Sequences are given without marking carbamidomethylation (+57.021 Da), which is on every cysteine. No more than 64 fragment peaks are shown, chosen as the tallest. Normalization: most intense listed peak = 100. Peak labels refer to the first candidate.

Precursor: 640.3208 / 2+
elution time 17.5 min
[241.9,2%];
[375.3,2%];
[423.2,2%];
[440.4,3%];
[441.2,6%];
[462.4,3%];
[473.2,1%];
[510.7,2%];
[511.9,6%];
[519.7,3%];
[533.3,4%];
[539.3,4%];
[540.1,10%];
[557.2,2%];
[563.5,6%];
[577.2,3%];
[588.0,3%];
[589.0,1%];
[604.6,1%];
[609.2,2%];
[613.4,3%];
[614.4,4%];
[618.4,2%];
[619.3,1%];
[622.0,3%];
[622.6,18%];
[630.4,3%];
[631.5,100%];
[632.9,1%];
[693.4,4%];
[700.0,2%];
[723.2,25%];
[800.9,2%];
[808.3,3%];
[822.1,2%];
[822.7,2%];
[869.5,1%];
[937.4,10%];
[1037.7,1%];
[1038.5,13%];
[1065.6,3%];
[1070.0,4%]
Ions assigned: 631.5 -> p-H2O++ | 723.2 -> y6 | 1038.5 -> y9 | 540.1 -> b5-NH3 | 937.4 -> y8 | 441.2 -> b4-NH3 | 563.5 -> y5 | 539.3 -> b5-H2O | 440.4 -> b4-H2O | 462.4 -> y4 | 375.3 -> y3 | 557.2 -> b5
Hits:
1) QLTDVCTSTVR (confidence 99%)
Chemical formula: C51H90N16O20S | Precursor error: +2.5 ppm | Share of listed intensity explained: 67% | Backbone bonds with an ion: 6 of 10 | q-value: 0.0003 | Precursor neutral mass: 1278.627 Da

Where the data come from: In terms of species, the sample is from Akkermansia muciniphila ATCC BAA-835. Sample details: strain: Muc T (ATCC BAA-835); material: cells; genotype: wild type; medium: basal medium with 0.5% purified mucin; time: 15 h. The peptides result from digestion with trypsin. MS2 spectra: CID, acquired on LTQ Orbitrap. Fragments were measured at unit resolution, so match them within 0.5 m/z.